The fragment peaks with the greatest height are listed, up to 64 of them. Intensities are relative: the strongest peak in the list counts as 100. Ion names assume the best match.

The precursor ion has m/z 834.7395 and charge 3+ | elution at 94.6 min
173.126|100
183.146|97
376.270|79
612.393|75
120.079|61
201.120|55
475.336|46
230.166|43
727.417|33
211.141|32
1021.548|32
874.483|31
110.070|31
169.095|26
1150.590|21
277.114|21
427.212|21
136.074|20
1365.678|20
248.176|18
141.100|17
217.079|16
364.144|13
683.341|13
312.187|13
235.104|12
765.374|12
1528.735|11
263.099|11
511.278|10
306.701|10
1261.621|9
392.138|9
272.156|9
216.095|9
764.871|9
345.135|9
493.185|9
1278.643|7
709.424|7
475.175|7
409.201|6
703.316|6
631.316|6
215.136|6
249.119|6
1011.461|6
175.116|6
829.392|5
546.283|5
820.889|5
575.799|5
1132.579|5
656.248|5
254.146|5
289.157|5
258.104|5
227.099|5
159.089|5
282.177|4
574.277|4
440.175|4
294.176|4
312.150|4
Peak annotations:
| m/z | ion |
|---|---|
| 376.270 | y1 |
| 475.336 | y2 |
| 612.393 | y3 |
| 306.701 | y3 2+ |
| 727.417 | y4 |
| 874.483 | y5 |
| 1021.548 | y6 |
| 511.278 | y6 2+ |
| 1150.590 | y7 |
| 575.799 | y7 2+ |
| 1278.643 | y8 |
| 1365.678 | y9 |
| 683.341 | y9 2+ |
| 1528.735 | y10 |
| 764.871 | y10 2+ |
| 829.392 | y11 2+ |
| 201.120 | b2 |
| 272.156 | b3 |
| 1132.579 | y7-H2O |
| 1261.621 | y8-NH3 |
| 631.316 | y8-NH3 2+ |
| 254.146 | b3-H2O |
| 173.126 | a2 |
| 141.100 | internal-AP-CO |
| 169.095 | internal-AP |
| 183.146 | internal-PI-CO |
| 211.141 | internal-PI |
| 215.136 | internal-IT |
| 216.095 | internal-SQ |
| 217.079 | internal-TD |
| 235.104 | internal-DF-CO |
| 249.119 | internal-FE-CO |
| 258.104 | internal-QE |
| 263.099 | internal-DF |
| 277.114 | internal-FE |
| 282.177 | internal-IAP |
| 294.176 | internal-PIT-H2O |
| 312.187 | internal-PIT |
| 345.135 | internal-SQE |
| 364.144 | internal-TDF |
| 392.138 | internal-DFE |
| 427.212 | internal-PITD |
| 440.175 | internal-FEY |
| 493.185 | internal-TDFE |
| 574.277 | internal-PITDF |
| 703.316 | internal-PITDFE |
| 110.070 | immonium H |
| 120.079 | immonium F |
| 136.074 | immonium Y |
| 230.166 | whole tag |
| 765.374 | y10 2+ isotope |
Interpretation: SIAPITDFEYSQEFFDHVK(+229.16)
Conf.: 99%
Competing matches: none close
Mods: a TMT 6/10/11-plex tag on K19
Precursor error: -14.0 ppm
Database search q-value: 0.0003
Protein match: Guanine nucleotide-binding protein G(olf) subunit alpha (Gnal, Q8CGK7)
Organism: Mus musculus
Order not fixed by the main ion series: S1-I2, P4-F8

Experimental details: Sample species: Mus musculus. Sample details: run type: fraction series; material: striatum; mixed conditions: vehicle + L-dopa and sitagliptin + L-dopa; fraction: fraction 03. Peptides were produced with trypsin as the protease. How were the spectra acquired? On Orbitrap Exploris 240, using HCD.